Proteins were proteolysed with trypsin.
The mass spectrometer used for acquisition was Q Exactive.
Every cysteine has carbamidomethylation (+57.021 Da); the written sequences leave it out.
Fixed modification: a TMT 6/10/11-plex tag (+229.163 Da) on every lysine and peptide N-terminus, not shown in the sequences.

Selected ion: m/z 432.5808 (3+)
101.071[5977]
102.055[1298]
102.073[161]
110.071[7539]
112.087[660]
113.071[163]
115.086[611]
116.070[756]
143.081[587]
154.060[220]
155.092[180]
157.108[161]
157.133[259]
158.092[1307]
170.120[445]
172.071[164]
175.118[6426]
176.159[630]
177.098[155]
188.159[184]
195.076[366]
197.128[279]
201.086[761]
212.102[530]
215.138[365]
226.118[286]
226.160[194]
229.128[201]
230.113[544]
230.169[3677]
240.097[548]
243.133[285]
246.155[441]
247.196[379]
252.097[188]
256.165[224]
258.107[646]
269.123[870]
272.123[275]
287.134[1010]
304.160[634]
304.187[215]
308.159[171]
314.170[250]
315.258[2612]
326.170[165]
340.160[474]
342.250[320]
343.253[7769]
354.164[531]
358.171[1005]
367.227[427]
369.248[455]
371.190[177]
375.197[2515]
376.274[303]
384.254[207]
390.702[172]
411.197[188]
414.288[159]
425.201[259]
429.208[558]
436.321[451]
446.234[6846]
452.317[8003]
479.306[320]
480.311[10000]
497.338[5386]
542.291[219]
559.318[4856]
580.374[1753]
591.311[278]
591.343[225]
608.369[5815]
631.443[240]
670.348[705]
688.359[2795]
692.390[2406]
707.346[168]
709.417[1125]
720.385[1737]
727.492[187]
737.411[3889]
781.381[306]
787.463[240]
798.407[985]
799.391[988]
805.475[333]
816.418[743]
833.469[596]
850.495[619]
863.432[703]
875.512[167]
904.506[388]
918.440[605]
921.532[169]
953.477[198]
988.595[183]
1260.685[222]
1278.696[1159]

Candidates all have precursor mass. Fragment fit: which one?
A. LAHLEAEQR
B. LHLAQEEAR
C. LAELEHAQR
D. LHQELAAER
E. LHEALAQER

D.

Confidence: 0.99
Peak assignments:
m/z 101.071: imm Q
m/z 102.055: imm E
m/z 102.073: imm Q isotope
m/z 110.071: imm H
m/z 112.087: imm R-NH3
m/z 115.086: int. AA-CO
m/z 143.081: int. AA
m/z 157.108: y1-H2O
m/z 158.092: y1-NH3
m/z 175.118: y1
m/z 201.086: int. AE
m/z 215.138: int. EL-CO
m/z 230.113: int. QE-CO
m/z 230.169: whole tag
m/z 240.097: int. QE-H2O
m/z 243.133: int. EL
m/z 256.165: int. LAA
m/z 258.107: int. QE
m/z 272.123: int. AAE
m/z 287.134: y2-NH3
m/z 304.160: y2
m/z 314.170: int. ELA
m/z 315.258: a1
m/z 343.253: b1
m/z 358.171: y3-NH3
m/z 371.190: int. QEL
m/z 375.197: y3
m/z 429.208: y4-NH3
m/z 446.234: y4
m/z 452.317: a2
m/z 480.311: b2
m/z 542.291: y5-NH3
m/z 559.318: y5
m/z 580.374: a3
m/z 591.343: b3-NH3
m/z 608.369: b3
m/z 670.348: y6-H2O
m/z 688.359: y6
m/z 709.417: a4
m/z 720.385: b4-NH3
m/z 737.411: b4
m/z 798.407: y7-H2O
m/z 799.391: y7-NH3
m/z 816.418: y7
m/z 833.469: b5-NH3
m/z 850.495: b5
m/z 904.506: b6-NH3
m/z 921.532: b6
m/z 953.477: y8